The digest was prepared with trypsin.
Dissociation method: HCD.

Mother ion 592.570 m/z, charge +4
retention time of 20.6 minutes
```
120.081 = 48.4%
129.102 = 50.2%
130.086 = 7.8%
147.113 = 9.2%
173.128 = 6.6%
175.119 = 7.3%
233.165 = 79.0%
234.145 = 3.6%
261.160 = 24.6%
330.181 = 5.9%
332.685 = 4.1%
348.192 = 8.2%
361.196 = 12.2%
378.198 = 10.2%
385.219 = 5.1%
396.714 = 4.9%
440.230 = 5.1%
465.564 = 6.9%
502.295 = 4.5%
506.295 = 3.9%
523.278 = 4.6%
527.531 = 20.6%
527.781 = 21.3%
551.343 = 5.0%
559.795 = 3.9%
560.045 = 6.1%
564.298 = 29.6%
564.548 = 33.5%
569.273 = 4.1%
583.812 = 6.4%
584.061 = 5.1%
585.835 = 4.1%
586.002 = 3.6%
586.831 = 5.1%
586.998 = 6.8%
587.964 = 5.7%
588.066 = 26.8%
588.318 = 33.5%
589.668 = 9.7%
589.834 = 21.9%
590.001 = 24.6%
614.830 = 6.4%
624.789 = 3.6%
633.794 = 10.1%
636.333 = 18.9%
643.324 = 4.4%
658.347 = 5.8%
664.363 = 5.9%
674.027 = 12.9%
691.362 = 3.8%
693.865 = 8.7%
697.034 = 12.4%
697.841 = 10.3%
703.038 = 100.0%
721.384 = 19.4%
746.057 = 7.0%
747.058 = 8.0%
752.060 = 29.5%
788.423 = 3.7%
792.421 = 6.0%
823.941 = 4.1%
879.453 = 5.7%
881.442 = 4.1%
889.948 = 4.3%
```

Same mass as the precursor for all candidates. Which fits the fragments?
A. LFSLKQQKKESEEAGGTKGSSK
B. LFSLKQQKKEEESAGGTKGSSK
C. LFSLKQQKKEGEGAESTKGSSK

Which one? B, LFSLKQQKKEEESAGGTKGSSK.

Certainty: 99%
Ions assigned: {"y1": 147.113, "y2": 234.145, "y4": 378.198, "y5": 506.295, "y7": 664.363, "y7++": 332.685, "y8": 721.384, "y8++": 361.196, "y9": 792.421, "y9++": 396.714, "y10": 879.453, "y10++": 440.230, "y12++": 569.273, "y13++": 633.794, "y14++": 697.841, "y14+++": 465.564, "y17++": 889.948, "y18+++": 636.333, "y19+++": 674.027, "y20+++": 703.038, "y20++++": 527.531, "y21+++": 752.060, "y21++++": 564.298, "b2": 261.160, "b3": 348.192, "b9++": 551.343, "b13++": 788.423, "b14++": 823.941, "y1-H2O": 129.102, "y1-NH3": 130.086, "y13-H2O++": 624.789, "y17-NH3++": 881.442, "b3-H2O": 330.181, "a2": 233.165, "prec-H2O++++": 588.066, "int KQQ": 385.219, "imm(F)": 120.081, "y20++++ iso1": 527.781, "y21++++ iso1": 564.548, "prec-H2O++++ iso1": 588.318}